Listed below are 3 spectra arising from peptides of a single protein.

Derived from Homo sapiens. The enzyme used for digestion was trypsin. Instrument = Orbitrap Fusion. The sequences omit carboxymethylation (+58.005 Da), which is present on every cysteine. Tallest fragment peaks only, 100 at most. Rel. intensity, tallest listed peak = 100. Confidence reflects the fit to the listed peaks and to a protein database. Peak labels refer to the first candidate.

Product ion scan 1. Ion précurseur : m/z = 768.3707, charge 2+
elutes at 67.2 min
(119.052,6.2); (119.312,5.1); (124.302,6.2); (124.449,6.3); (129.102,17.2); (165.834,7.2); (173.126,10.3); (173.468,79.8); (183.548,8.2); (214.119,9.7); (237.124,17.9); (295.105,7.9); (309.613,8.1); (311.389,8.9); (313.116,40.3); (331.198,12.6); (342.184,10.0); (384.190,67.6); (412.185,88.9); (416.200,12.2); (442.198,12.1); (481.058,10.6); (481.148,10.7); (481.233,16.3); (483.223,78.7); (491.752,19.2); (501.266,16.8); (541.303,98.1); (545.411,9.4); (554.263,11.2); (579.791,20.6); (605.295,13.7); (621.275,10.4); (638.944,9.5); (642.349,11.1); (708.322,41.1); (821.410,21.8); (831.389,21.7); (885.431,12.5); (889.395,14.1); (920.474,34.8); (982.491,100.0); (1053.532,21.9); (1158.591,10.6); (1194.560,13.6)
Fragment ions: 541.303 y5; 642.349 y6; 885.431 y9; 982.491 y10; 491.752 y10 2+; 1053.532 y11; 313.116 b3; 412.185 b4; 483.223 b5; 554.263 b6; 708.322 b8; 129.102 y1-H2O; 295.105 b3-H2O; 384.190 a4; 214.119 int. NV; 442.198 int. PGDAT
Peptide call: (-17.03)-QSNVAAPGDATPPAEK
Match probability: 0.99
Other possibilities: none

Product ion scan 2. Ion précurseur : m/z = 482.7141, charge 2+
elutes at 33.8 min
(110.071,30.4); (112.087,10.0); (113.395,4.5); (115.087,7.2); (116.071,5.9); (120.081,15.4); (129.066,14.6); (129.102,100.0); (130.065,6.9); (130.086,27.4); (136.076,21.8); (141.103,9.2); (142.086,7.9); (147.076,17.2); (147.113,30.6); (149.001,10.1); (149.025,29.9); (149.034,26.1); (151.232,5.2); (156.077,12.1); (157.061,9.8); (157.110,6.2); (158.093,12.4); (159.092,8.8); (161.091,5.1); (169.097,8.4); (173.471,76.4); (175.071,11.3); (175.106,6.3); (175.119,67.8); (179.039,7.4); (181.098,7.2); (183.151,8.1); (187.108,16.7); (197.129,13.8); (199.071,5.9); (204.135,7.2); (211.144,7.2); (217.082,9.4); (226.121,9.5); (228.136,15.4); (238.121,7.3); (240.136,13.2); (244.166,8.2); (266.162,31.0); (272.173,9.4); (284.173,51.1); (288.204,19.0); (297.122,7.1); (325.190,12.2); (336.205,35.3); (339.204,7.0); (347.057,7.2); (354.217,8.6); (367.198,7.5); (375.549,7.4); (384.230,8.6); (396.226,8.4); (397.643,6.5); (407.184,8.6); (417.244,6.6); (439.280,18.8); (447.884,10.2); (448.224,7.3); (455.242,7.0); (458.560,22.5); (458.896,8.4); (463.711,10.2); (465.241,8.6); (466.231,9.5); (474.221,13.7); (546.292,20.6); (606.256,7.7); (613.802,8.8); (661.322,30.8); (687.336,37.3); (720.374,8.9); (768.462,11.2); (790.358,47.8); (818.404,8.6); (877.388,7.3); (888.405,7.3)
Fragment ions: 175.119 y1; 288.204 y2; 417.244 y3; 546.292 y4; 661.322 y5; 790.358 y6; 877.388 y7; 175.071 b2; 157.110 y1-H2O; 158.093 y1-NH3; 157.061 b2-H2O; 147.076 a2; 112.087 R-NH3 immonium
Peptide call: SSEDEELR
Match probability: 0.99
Other possibilities: none

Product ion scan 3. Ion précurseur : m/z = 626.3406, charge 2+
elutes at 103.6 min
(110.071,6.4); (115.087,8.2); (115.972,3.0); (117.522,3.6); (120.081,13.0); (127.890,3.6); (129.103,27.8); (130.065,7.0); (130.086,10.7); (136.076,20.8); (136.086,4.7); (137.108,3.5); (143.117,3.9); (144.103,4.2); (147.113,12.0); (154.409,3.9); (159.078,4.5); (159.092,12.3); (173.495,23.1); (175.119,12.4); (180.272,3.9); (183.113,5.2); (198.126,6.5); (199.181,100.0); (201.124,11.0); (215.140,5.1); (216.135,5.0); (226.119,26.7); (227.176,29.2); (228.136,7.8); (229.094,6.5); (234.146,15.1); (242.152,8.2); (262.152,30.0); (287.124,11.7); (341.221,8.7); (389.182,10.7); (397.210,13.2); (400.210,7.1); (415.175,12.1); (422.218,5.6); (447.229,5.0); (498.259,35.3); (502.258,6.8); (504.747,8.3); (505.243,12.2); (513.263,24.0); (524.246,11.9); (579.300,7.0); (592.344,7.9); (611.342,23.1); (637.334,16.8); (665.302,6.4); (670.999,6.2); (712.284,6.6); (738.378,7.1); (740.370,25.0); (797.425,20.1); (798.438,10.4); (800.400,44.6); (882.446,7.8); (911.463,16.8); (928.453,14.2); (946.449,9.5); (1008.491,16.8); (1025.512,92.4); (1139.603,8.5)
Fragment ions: 147.113 y1; 234.146 y2; 397.210 y3; 498.259 y4; 611.342 y5; 797.425 y6; 911.463 y7; 1025.512 y8; 513.263 y8 2+; 227.176 b2; 341.221 b3; 129.103 y1-H2O; 130.086 y1-NH3; 216.135 y2-H2O; 447.229 y7-H2O 2+; 1008.491 y8-NH3; 504.747 y8-NH3 2+; 199.181 a2; 215.140 int. LT; 228.136 int. LN; 229.094 int. NN; 415.175 int. NNW; 136.076 Y immonium; 159.092 W immonium
Peptide call: LLNNWLTYSK
Match probability: 0.99
Other possibilities: none

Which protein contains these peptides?
Serine/threonine-protein phosphatase 1 regulatory subunit 10 (PPP1R10, Q96QC0).

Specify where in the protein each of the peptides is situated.
LLNNWLTYSK (74-83), SSEDEELR (123-130), QSNVAAPGDATPPAEK (246-261).

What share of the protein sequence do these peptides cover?
That is 34 of 940 residues, so 4%.